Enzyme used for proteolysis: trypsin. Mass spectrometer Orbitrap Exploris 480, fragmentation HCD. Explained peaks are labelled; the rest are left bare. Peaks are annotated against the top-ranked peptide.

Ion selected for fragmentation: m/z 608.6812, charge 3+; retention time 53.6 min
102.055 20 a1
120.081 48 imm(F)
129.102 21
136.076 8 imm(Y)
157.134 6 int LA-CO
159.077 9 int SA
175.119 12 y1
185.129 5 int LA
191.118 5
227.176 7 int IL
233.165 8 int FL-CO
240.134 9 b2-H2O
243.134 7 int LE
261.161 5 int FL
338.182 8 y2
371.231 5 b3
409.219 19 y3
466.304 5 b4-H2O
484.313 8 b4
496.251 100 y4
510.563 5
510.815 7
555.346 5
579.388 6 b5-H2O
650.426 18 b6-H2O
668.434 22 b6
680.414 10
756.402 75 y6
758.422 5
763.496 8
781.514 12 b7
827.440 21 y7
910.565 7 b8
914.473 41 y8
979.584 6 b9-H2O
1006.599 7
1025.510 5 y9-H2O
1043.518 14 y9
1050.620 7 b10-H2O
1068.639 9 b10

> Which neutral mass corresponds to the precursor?
Result 1823.022 Da; calc: (m/z − 1.00728) × 3.

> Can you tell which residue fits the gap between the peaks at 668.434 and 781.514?
The separation is 113.080, consistent with leucine or isoleucine (L/I) at residue mass 113.084.

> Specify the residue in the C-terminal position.
That is arginine (R).

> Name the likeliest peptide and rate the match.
{"EKILLALESAFLSAYR": 0.99}

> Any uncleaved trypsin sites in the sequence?
Missed cleavage count: 1; located after K2.

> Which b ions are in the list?
b3, b4, b6, b7, b8 and b10.

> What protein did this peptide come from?
Transcription termination/antitermination protein NusA (nusA, B2UQQ4), residues 21 to 36.